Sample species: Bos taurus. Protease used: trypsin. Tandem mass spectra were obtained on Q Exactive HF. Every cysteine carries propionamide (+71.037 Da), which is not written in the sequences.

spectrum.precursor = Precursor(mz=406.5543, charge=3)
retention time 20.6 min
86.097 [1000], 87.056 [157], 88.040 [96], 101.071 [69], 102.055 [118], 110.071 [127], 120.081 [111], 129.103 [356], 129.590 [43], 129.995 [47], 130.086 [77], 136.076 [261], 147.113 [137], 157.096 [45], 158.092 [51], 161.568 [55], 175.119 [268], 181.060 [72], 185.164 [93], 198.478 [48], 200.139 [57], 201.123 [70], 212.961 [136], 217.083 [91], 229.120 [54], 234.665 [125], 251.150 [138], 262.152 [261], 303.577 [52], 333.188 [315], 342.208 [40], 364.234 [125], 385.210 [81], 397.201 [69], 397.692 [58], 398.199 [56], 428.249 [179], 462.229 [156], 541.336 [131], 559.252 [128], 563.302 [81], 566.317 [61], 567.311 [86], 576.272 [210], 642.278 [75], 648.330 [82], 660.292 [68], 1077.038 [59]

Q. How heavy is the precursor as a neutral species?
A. With 1.00728 as the proton mass, (m/z − 1.00728) × 3 = 1216.641 Da.

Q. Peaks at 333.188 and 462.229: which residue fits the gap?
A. The gap is 129.041, which matches glutamate (E), residue mass 129.043.

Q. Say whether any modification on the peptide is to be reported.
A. No reportable modification.

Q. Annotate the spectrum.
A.
175.119,y1
262.152,y2
333.188,y3
462.229,y4
576.272,y5
200.139,b2
428.249,b4
541.336,b5
158.092,y1-NH3
559.252,y5-NH3
660.292,y6-NH3
201.123,internal-DI-CO
229.120,internal-DI
86.097,imm L/I
87.056,imm N
88.040,imm D
102.055,imm E

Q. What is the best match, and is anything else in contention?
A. AKDILTNEASR (prob. 0.98)

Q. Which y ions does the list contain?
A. y1, y2, y3, y4 and y5.

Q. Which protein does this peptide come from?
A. DnaJ homolog subfamily C member 12 (DNAJC12, Q9N287), residues 62 to 72.

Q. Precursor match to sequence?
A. The error is -0.1 ppm relative to the theoretical m/z of 406.5543.